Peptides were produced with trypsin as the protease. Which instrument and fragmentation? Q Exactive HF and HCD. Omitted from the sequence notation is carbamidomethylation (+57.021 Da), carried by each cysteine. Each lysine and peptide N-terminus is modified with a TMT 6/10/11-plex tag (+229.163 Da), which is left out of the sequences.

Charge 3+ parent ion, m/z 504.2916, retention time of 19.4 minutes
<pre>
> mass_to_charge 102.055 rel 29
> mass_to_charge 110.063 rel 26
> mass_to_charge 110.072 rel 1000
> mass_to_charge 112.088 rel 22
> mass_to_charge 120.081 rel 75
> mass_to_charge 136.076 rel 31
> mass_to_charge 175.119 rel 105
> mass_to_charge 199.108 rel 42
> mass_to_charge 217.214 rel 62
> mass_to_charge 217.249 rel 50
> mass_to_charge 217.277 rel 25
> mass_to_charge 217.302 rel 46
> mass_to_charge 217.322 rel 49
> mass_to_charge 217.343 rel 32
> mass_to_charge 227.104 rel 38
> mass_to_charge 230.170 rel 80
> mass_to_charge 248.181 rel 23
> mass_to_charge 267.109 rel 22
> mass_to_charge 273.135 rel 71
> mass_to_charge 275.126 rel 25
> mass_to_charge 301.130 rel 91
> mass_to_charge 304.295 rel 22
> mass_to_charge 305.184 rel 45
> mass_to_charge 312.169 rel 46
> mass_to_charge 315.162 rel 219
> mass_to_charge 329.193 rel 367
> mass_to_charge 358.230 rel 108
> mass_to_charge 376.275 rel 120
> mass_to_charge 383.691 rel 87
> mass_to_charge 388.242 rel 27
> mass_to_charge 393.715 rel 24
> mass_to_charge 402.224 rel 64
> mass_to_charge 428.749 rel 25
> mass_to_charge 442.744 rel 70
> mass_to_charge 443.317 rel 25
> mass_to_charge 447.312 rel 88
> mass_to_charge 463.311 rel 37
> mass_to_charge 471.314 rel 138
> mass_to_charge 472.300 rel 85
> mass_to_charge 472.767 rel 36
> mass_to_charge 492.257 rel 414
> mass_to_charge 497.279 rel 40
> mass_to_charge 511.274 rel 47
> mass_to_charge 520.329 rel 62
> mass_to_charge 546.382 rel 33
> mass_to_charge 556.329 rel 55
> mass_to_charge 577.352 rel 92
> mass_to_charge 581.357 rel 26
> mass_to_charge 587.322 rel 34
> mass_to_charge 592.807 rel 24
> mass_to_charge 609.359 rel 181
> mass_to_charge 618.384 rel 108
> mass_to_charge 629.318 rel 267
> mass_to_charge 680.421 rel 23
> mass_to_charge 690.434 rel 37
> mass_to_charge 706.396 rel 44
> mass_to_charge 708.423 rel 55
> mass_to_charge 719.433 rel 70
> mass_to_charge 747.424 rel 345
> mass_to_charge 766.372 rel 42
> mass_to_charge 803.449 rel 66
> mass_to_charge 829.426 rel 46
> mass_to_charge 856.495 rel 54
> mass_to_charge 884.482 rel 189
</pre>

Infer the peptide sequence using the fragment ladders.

Given a precursor m/z of 504.2916 and a charge of 3+, the neutral mass equals 1509.853 Da.

We read the y series from the C-terminus, starting from water plus a proton (19.018):
y1 376.275: +357.257 = K(+229.16)
y2 463.311: +87.036 = S
y3 577.352: +114.041 = N
y4 706.396: +129.044 = E
y5 803.449: +97.053 = P
Subtracting the last y ion from MH+: 707.41 = an unread stretch

We read the b series from the N-terminus, starting from a proton (1.007):
b2 472.300: +471.293 = a gap that fits E + L/I, after taking off the terminal +229.16 (order open)
b3 609.359: +137.059 = H
b4 708.423: +99.064 = V

These singly charged ions give only part of the sequence: [471.293]HVPENSK.

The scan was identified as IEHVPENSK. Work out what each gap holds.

- [+229.1629]-IE: calculated 471.290, observed 471.293
The whole peptide comes to 1509.856 Da, against 1509.853 measured.

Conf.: 0.99
Matched peaks: 376.275 [y1], 463.311 [y2], 577.352 [y3], 706.396 [y4], 803.449 [y5], 402.224 [y5++], 472.300 [b2], 609.359 [b3], 305.184 [b3++], 708.423 [b4], 393.715 [y5-NH3++], 581.357 [a3], 102.055 [imm(E)], 110.072 [imm(H)], 230.170 [tag ion]
Probably co-isolated: QIFEHHYPGR/3 at m/z 504.94, with 175.119 [y1], 329.193 [y3], 471.314 [b2], 492.257 [y4], 618.384 [b3], 629.318 [y5], 747.424 [b4], 766.372 [y6], 884.482 [b5]